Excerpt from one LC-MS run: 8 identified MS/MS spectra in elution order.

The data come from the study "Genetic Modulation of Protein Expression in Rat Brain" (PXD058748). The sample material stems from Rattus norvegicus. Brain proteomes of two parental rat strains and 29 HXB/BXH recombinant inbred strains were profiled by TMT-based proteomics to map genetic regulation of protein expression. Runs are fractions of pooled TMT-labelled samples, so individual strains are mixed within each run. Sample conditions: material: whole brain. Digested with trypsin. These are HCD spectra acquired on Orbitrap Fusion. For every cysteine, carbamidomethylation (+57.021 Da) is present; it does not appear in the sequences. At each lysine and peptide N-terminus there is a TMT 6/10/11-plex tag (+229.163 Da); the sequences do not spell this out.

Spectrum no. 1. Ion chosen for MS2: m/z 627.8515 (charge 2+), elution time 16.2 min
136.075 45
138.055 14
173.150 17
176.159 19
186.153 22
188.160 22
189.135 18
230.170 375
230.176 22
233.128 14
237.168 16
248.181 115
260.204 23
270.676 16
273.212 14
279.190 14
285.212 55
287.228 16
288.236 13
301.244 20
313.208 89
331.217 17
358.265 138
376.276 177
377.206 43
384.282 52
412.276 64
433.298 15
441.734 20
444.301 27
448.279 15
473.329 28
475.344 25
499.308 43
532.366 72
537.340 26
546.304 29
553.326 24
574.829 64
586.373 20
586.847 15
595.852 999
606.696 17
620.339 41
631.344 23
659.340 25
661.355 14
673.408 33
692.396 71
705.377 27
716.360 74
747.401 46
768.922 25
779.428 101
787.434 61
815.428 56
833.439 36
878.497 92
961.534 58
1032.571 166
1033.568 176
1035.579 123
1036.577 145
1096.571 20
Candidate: M(+15.99)VSCGVK, 0.90
Calculated mass: 1253.6878 Da | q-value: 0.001 | Source protein: EMAP like 6 (Eml6, A0ABK0LRF1) | Protein positions: 166-172 | Order taken from the database: none
Annotation:
136.075 45 n/a
138.055 14 n/a
173.150 17 n/a
176.159 19 n/a
186.153 22 n/a
188.160 22 n/a
189.135 18 n/a
230.170 375 intact tag
230.176 22 n/a
233.128 14 n/a
237.168 16 n/a
248.181 115 n/a
260.204 23 n/a
270.676 16 n/a
273.212 14 n/a
279.190 14 n/a
285.212 55 n/a
287.228 16 n/a
288.236 13 n/a
301.244 20 n/a
313.208 89 n/a
331.217 17 n/a
358.265 138 y1-H2O
376.276 177 y1
377.206 43 b1
384.282 52 n/a
412.276 64 b2-CH4SO
433.298 15 n/a
441.734 20 n/a
444.301 27 n/a
448.279 15 a2
473.329 28 n/a
475.344 25 y2
499.308 43 b3-CH4SO
532.366 72 y3
537.340 26 n/a
546.304 29 n/a
553.326 24 n/a
574.829 64 n/a
586.373 20 n/a
586.847 15 n/a
595.852 999 parent-CH4SO^2
606.696 17 n/a
620.339 41 n/a
631.344 23 n/a
659.340 25 b4-CH4SO
661.355 14 n/a
673.408 33 n/a
692.396 71 y4
705.377 27 n/a
716.360 74 b5-CH4SO
747.401 46 n/a
768.922 25 n/a
779.428 101 y5
787.434 61 n/a
815.428 56 b6-CH4SO
833.439 36 n/a
878.497 92 y6
961.534 58 n/a
1032.571 166 n/a
1033.568 176 n/a
1035.579 123 n/a
1036.577 145 n/a
1096.571 20 n/a

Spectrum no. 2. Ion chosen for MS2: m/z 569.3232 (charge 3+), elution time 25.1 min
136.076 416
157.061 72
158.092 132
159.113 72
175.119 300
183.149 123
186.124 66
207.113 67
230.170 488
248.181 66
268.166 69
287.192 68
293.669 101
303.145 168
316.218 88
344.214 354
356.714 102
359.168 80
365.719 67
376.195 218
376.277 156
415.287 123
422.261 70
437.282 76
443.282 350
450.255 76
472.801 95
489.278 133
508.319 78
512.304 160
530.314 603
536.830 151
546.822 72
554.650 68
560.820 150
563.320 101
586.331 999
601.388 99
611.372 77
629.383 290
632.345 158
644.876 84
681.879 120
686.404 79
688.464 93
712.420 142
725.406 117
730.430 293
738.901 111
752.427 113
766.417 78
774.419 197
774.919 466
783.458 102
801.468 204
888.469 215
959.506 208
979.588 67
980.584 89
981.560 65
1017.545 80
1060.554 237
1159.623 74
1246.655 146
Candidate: NVSVTAYRPLGGSR, 0.99
Calculated mass: 1704.9474 Da | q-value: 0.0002 | Order taken from the database: Y7-R8, G11-S13
Annotation:
136.076 416 immonium Y
157.061 72 n/a
158.092 132 y1-NH3
159.113 72 n/a
175.119 300 y1
183.149 123 n/a
186.124 66 n/a
207.113 67 n/a
230.170 488 intact tag
248.181 66 n/a
268.166 69 int(PLG)
287.192 68 n/a
293.669 101 y6^2
303.145 168 n/a
316.218 88 a1
344.214 354 b1
356.714 102 n/a
359.168 80 y4-NH3
365.719 67 n/a
376.195 218 y4
376.277 156 n/a
415.287 123 a2
422.261 70 n/a
437.282 76 n/a
443.282 350 b2
450.255 76 n/a
472.801 95 n/a
489.278 133 y5
508.319 78 n/a
512.304 160 b3-H2O
530.314 603 b3
536.830 151 n/a
546.822 72 n/a
554.650 68 n/a
560.820 150 b8^2
563.320 101 parent-H2O^3
586.331 999 y6
601.388 99 a4
611.372 77 b4-H2O
629.383 290 b4
632.345 158 y12^2
644.876 84 n/a
681.879 120 y13^2
686.404 79 n/a
688.464 93 n/a
712.420 142 b5-H2O
725.406 117 y7-NH3
730.430 293 b5
738.901 111 n/a
752.427 113 n/a
766.417 78 n/a
774.419 197 n/a
774.919 466 n/a
783.458 102 b6-H2O
801.468 204 b6
888.469 215 y8-NH3
959.506 208 y9-NH3
979.588 67 n/a
980.584 89 n/a
981.560 65 n/a
1017.545 80 n/a
1060.554 237 y10-NH3
1159.623 74 y11-NH3
1246.655 146 y12-NH3

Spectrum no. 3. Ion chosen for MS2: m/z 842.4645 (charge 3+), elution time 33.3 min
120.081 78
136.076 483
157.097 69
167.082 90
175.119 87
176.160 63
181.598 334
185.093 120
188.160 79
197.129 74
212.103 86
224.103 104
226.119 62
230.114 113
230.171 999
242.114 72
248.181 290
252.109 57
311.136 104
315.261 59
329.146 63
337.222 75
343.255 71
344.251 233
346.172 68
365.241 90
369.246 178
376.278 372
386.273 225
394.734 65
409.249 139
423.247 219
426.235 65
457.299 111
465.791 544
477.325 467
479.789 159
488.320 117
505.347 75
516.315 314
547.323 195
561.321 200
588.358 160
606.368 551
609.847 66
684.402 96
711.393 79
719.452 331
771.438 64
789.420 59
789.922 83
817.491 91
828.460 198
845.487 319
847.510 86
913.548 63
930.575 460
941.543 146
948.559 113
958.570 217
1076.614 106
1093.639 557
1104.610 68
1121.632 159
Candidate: RFPASGLYPSGSQTQIETK, 0.99
Calculated mass: 2524.3691 Da | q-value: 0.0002 | Order taken from the database: F2-S5, S10-S12
Annotation:
120.081 78 immonium F
136.076 483 immonium Y
157.097 69 int(PS-CO)
167.082 90 int(PS-H2O)
175.119 87 n/a
176.160 63 n/a
181.598 334 n/a
185.093 120 int(PS)
188.160 79 n/a
197.129 74 n/a
212.103 86 int(QT-H2O)
224.103 104 int(PSG-H2O)
226.119 62 n/a
230.114 113 int(QT)
230.171 999 intact tag
242.114 72 int(PSG)
248.181 290 n/a
252.109 57 n/a
311.136 104 n/a
315.261 59 n/a
329.146 63 int(PSGS)
337.222 75 n/a
343.255 71 n/a
344.251 233 n/a
346.172 68 n/a
365.241 90 n/a
369.246 178 n/a
376.278 372 y1
386.273 225 b1
394.734 65 b5^2
409.249 139 n/a
423.247 219 b6^2
426.235 65 int(PASGL)
457.299 111 n/a
465.791 544 n/a
477.325 467 y2
479.789 159 b7^2
488.320 117 n/a
505.347 75 a2
516.315 314 b2-NH3
547.323 195 n/a
561.321 200 b8^2
588.358 160 y3-H2O
606.368 551 y3
609.847 66 b9^2
684.402 96 b4-NH3
711.393 79 n/a
719.452 331 y4
771.438 64 b5-NH3
789.420 59 b13^2
789.922 83 b13^2 13C
817.491 91 a6
828.460 198 b6-NH3
845.487 319 b6
847.510 86 y5
913.548 63 n/a
930.575 460 a7
941.543 146 b7-NH3
948.559 113 y6
958.570 217 b7
1076.614 106 y7
1093.639 557 a8
1104.610 68 b8-NH3
1121.632 159 b8

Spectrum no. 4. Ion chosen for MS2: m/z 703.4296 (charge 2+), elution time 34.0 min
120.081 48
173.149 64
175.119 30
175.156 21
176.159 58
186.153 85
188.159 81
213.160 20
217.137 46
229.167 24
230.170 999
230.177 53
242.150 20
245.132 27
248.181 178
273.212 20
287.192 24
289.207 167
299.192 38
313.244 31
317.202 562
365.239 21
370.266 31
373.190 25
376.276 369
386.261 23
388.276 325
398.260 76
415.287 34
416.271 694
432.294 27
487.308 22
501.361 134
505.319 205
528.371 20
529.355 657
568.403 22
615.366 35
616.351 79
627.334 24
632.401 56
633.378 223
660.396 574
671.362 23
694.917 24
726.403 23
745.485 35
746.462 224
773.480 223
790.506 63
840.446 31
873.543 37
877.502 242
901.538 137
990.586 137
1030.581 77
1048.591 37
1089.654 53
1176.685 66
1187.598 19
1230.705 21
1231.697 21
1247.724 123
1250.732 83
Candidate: SVIMLQEK, 0.99
Calculated mass: 1404.8416 Da | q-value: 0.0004 | Source protein: CRK SH3-binding GNRP (Rapgef1, F1M8L9) | Protein positions: 1074-1081 | Order taken from the database: none
Annotation:
120.081 48 n/a
173.149 64 n/a
175.119 30 n/a
175.156 21 n/a
176.159 58 n/a
186.153 85 n/a
188.159 81 n/a
213.160 20 int(VI)
217.137 46 int(IM-CO)
229.167 24 n/a
230.170 999 intact tag
230.177 53 n/a
242.150 20 int(LQ)
245.132 27 int(IM)
248.181 178 n/a
273.212 20 n/a
287.192 24 n/a
289.207 167 a1
299.192 38 n/a
313.244 31 n/a
317.202 562 b1
365.239 21 n/a
370.266 31 n/a
373.190 25 int(MLQ)
376.276 369 y1
386.261 23 n/a
388.276 325 a2
398.260 76 b2-H2O
415.287 34 n/a
416.271 694 b2
432.294 27 n/a
487.308 22 y2-H2O
501.361 134 a3
505.319 205 y2
528.371 20 n/a
529.355 657 b3
568.403 22 n/a
615.366 35 y3-H2O
616.351 79 y3-NH3
627.334 24 n/a
632.401 56 a4
633.378 223 y3
660.396 574 b4
671.362 23 n/a
694.917 24 parent-NH3^2
726.403 23 n/a
745.485 35 a5
746.462 224 y4
773.480 223 b5
790.506 63 n/a
840.446 31 n/a
873.543 37 a6
877.502 242 y5
901.538 137 b6
990.586 137 y6
1030.581 77 b7
1048.591 37 n/a
1089.654 53 y7
1176.685 66 n/a
1187.598 19 n/a
1230.705 21 n/a
1231.697 21 n/a
1247.724 123 n/a
1250.732 83 n/a

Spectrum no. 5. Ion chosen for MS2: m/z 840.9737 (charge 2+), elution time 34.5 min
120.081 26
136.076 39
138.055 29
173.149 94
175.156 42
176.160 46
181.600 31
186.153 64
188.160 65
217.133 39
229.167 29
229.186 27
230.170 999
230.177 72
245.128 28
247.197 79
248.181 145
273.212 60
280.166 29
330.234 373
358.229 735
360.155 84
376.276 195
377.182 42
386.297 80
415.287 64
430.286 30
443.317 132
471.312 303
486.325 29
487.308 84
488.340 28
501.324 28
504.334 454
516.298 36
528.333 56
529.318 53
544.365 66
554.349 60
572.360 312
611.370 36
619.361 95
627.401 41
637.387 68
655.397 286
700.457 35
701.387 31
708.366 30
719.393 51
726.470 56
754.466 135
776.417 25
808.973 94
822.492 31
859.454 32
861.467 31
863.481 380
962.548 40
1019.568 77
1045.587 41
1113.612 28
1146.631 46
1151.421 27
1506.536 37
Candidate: QITM(+15.99)VPFDQK, 0.99
Calculated mass: 1679.9322 Da | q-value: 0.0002 | Source protein: Rho GTPase-activating protein 26 (Arhgap26, A0A8I6APL5) | Protein positions: 297-306 | Order taken from the database: P6-F7
Annotation:
120.081 26 immonium F
136.076 39 n/a
138.055 29 n/a
173.149 94 n/a
175.156 42 n/a
176.160 46 n/a
181.600 31 n/a
186.153 64 n/a
188.160 65 n/a
217.133 39 int(PF-CO)
229.167 29 n/a
229.186 27 n/a
230.170 999 intact tag
230.177 72 n/a
245.128 28 int(PF)
247.197 79 n/a
248.181 145 n/a
273.212 60 n/a
280.166 29 n/a
330.234 373 a1
358.229 735 b1
360.155 84 int(PFD)
376.276 195 y1
377.182 42 n/a
386.297 80 n/a
415.287 64 n/a
430.286 30 n/a
443.317 132 a2
471.312 303 b2
486.325 29 y2-H2O
487.308 84 y2-NH3
488.340 28 n/a
501.324 28 n/a
504.334 454 y2
516.298 36 n/a
528.333 56 n/a
529.318 53 n/a
544.365 66 a3
554.349 60 b3-H2O
572.360 312 b3
611.370 36 n/a
619.361 95 y3
627.401 41 n/a
637.387 68 n/a
655.397 286 b4-CH4SO
700.457 35 n/a
701.387 31 b4-H2O
708.366 30 n/a
719.393 51 b4
726.470 56 n/a
754.466 135 b5-CH4SO
776.417 25 n/a
808.973 94 parent-CH4SO^2
822.492 31 n/a
859.454 32 n/a
861.467 31 n/a
863.481 380 y5
962.548 40 y6
1019.568 77 n/a
1045.587 41 y7-CH4SO
1113.612 28 b8-CH4SO
1146.631 46 y8-CH4SO
1151.421 27 n/a
1506.536 37 n/a

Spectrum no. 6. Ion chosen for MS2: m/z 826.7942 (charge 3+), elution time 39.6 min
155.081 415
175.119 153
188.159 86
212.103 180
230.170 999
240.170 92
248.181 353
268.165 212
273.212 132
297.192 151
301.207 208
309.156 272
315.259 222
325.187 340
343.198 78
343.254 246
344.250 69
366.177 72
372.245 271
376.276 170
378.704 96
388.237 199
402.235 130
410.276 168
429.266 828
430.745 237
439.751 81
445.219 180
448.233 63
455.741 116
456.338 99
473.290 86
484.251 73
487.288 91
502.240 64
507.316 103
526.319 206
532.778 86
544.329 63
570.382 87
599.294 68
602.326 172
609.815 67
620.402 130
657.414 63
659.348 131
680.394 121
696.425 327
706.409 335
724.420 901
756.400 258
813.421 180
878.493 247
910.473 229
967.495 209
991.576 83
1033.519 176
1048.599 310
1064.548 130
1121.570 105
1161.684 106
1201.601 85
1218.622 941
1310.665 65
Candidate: AAGPPTPGLGLVPGPGPGPGPGSVSR, 0.99
Calculated mass: 2477.3593 Da | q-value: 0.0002 | Source protein: Protein bassoon (Bsn, O88778) | Protein positions: 50-75 | Order taken from the database: P5-T6, P7-G8, P21-S25
Annotation:
155.081 415 int(GP)
175.119 153 y1
188.159 86 n/a
212.103 180 int(GPG)
230.170 999 intact tag
240.170 92 n/a
248.181 353 n/a
268.165 212 int(PGL)
273.212 132 a1
297.192 151 n/a
301.207 208 b1
309.156 272 int(PGPG)
315.259 222 n/a
325.187 340 int(PGLG)
343.198 78 n/a
343.254 246 n/a
344.250 69 a2
366.177 72 n/a
372.245 271 b2
376.276 170 n/a
378.704 96 y8^2
388.237 199 n/a
402.235 130 n/a
410.276 168 n/a
429.266 828 b3
430.745 237 n/a
439.751 81 n/a
445.219 180 n/a
448.233 63 n/a
455.741 116 y10^2
456.338 99 n/a
473.290 86 n/a
484.251 73 y11^2
487.288 91 n/a
502.240 64 n/a
507.316 103 n/a
526.319 206 b4
532.778 86 y12^2
544.329 63 n/a
570.382 87 n/a
599.294 68 n/a
602.326 172 y6
609.815 67 y14^2
620.402 130 n/a
657.414 63 n/a
659.348 131 y7
680.394 121 n/a
696.425 327 a6
706.409 335 b6-H2O
724.420 901 b6
756.400 258 y8
813.421 180 y9
878.493 247 b8
910.473 229 y10
967.495 209 y11
991.576 83 b9
1033.519 176 n/a
1048.599 310 b10
1064.548 130 y12
1121.570 105 y13
1161.684 106 b11
1201.601 85 y14-NH3
1218.622 941 y14
1310.665 65 n/a

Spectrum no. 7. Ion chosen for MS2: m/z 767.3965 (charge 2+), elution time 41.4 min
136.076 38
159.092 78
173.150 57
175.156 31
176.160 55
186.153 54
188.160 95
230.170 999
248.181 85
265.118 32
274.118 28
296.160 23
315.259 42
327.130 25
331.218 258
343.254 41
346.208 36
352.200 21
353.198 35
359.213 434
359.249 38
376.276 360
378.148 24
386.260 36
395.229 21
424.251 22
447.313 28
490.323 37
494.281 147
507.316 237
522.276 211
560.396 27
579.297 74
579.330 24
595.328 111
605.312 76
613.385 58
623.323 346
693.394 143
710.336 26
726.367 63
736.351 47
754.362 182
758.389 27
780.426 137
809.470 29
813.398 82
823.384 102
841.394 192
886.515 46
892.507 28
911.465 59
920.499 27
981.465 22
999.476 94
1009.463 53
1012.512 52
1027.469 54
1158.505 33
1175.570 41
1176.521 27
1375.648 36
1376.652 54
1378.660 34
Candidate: EYTMSWMK, 0.99
Calculated mass: 1532.7773 Da | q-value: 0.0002 | Source protein: NAD-dependent protein deacetylase sirtuin-2 (Sirt2, Q5RJQ4) | Protein positions: 166-173 | Order taken from the database: none
Annotation:
136.076 38 immonium Y
159.092 78 immonium W
173.150 57 n/a
175.156 31 n/a
176.160 55 n/a
186.153 54 n/a
188.160 95 n/a
230.170 999 intact tag
248.181 85 n/a
265.118 32 int(YT)
274.118 28 int(SW)
296.160 23 n/a
315.259 42 n/a
327.130 25 n/a
331.218 258 a1
343.254 41 n/a
346.208 36 n/a
352.200 21 n/a
353.198 35 n/a
359.213 434 b1
359.249 38 y1-NH3
376.276 360 y1
378.148 24 n/a
386.260 36 n/a
395.229 21 n/a
424.251 22 n/a
447.313 28 n/a
490.323 37 n/a
494.281 147 a2
507.316 237 y2
522.276 211 b2
560.396 27 n/a
579.297 74 n/a
579.330 24 n/a
595.328 111 a3
605.312 76 b3-H2O
613.385 58 n/a
623.323 346 b3
693.394 143 y3
710.336 26 n/a
726.367 63 a4
736.351 47 b4-H2O
754.362 182 b4
758.389 27 parent-H2O^2
780.426 137 y4
809.470 29 n/a
813.398 82 a5
823.384 102 b5-H2O
841.394 192 b5
886.515 46 n/a
892.507 28 n/a
911.465 59 y5
920.499 27 n/a
981.465 22 n/a
999.476 94 a6
1009.463 53 b6-H2O
1012.512 52 y6
1027.469 54 b6
1158.505 33 b7
1175.570 41 y7
1176.521 27 n/a
1375.648 36 n/a
1376.652 54 n/a
1378.660 34 n/a

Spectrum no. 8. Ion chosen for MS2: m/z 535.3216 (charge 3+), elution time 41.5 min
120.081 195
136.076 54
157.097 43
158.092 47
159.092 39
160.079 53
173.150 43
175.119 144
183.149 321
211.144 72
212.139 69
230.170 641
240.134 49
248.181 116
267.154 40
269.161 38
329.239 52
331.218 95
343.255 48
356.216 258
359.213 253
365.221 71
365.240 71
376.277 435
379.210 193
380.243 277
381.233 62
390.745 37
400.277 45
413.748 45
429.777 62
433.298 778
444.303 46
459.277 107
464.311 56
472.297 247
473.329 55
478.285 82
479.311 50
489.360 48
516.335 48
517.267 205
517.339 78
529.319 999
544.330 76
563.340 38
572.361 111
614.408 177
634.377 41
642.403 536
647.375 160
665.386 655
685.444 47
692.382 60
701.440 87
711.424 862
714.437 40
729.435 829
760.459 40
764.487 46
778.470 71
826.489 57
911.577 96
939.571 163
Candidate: ELGISPIMTGK, 0.99
Calculated mass: 1602.9421 Da | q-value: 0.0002 | Source protein: F-actin monooxygenase (Mical3, A0A8I6A4K7) | Protein positions: 589-599 | Order taken from the database: M8-T9
Annotation:
120.081 195 n/a
136.076 54 n/a
157.097 43 n/a
158.092 47 n/a
159.092 39 n/a
160.079 53 n/a
173.150 43 n/a
175.119 144 n/a
183.149 321 int(PI-CO)
211.144 72 int(PI)
212.139 69 n/a
230.170 641 intact tag
240.134 49 n/a
248.181 116 n/a
267.154 40 n/a
269.161 38 n/a
329.239 52 n/a
331.218 95 a1
343.255 48 n/a
356.216 258 n/a
359.213 253 b1
365.221 71 n/a
365.240 71 n/a
376.277 435 y1
379.210 193 n/a
380.243 277 n/a
381.233 62 n/a
390.745 37 n/a
400.277 45 n/a
413.748 45 n/a
429.777 62 n/a
433.298 778 y2
444.303 46 a2
459.277 107 n/a
464.311 56 n/a
472.297 247 b2
473.329 55 n/a
478.285 82 n/a
479.311 50 n/a
489.360 48 n/a
516.335 48 y3-H2O
517.267 205 n/a
517.339 78 n/a
529.319 999 b3
544.330 76 n/a
563.340 38 n/a
572.361 111 n/a
614.408 177 a4
634.377 41 n/a
642.403 536 b4
647.375 160 y4-H2O
665.386 655 y4
685.444 47 n/a
692.382 60 n/a
701.440 87 a5
711.424 862 b5-H2O
714.437 40 n/a
729.435 829 b5
760.459 40 y5-H2O
764.487 46 n/a
778.470 71 y5
826.489 57 b6
911.577 96 a7
939.571 163 b7